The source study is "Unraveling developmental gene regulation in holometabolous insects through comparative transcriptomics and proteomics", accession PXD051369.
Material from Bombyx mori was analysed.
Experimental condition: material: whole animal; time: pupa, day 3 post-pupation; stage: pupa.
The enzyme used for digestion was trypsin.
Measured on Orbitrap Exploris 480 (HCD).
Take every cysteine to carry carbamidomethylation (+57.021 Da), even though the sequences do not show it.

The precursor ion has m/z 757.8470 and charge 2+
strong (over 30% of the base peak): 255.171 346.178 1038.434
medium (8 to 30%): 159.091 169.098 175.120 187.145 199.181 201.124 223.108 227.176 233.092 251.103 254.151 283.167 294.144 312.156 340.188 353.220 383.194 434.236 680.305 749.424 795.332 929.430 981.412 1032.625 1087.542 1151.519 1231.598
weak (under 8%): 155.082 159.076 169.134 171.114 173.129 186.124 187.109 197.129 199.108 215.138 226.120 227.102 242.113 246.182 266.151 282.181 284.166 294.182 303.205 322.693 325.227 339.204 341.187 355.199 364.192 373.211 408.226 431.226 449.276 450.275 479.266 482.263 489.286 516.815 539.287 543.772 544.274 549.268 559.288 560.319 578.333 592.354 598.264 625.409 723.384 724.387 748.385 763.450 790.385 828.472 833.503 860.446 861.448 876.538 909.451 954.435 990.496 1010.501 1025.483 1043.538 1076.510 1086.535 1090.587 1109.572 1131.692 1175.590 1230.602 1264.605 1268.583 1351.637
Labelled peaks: {"175.120": "y(1)+ +R", "434.236": "y(4)+ +TTG", "549.268": "y(5)+ +D", "680.305": "y(6)+ +M", "795.332": "y(7)+ +D", "981.412": "y(8)+ +W", "1038.434": "y(9)+ +G", "1151.519": "y(10)+ +I", "1264.605": "y(11)+ +L", "1351.637": "y(12)+ +S", "251.103": "b(2)+ +YS", "364.192": "b(3)+ +L", "233.092": "b(2)-H2O+", "346.178": "b(3)-H2O+", "223.108": "a(2)+", "159.091": "imm. W"}
Peptide: YSLIGWDMDTTGR
Match confidence: high
Elemental formula: C66H99N17O22S | Calculated monoisotopic mass: 1513.6871 Da | Matched intensity: 36% | Backbone bonds with an ion: 10 of 12 | Protein: Exuperantia (692812, Q2F6A0) | Location: 36-48 | Protein's organism: Bombyx mori | Stretches of unproven order: T10-G12